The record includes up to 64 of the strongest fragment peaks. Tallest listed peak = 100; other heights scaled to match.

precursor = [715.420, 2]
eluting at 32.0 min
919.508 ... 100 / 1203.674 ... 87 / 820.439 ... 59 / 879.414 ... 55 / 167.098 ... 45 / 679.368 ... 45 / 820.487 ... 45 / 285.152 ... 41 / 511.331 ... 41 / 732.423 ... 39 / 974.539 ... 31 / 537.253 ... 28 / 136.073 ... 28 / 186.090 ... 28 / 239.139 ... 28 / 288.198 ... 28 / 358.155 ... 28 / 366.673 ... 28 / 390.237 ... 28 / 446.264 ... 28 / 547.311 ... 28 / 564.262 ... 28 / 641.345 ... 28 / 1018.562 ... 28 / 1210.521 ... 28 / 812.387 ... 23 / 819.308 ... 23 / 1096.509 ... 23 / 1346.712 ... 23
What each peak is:
288.198 → y(2)
446.264 → y(4)
547.311 → y(5)
820.439 → y(8)
919.508 → y(9)
1018.562 → y(10)
285.152 → int(GQV)
Match: LIGQVVSSVTASLR
Reliability: near certain
Alternatives: n/a
Formula: C62H112N18O20; Theoretical neutral mass: 1428.8300 Da; Protein: Tubulin alpha chain (T265_12043, A0A074YW85); Taxon: Opisthorchis viverrini; Order not shown by the fragments: L1-Q4, S7-V9, A11-S12, L13-R14

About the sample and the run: This sample is of Opisthorchis viverrini origin. Experimental condition: material: 120k extracellular vesicles from adult worm excretory/secretory products; medium: RPMI 1640 with 1% glucose; extract: intravesicular cargo proteins (sonication release); fraction: gel slice 5. Proteolytic enzyme: trypsin. Measurements were performed with TripleTOF 6600 as the instrument.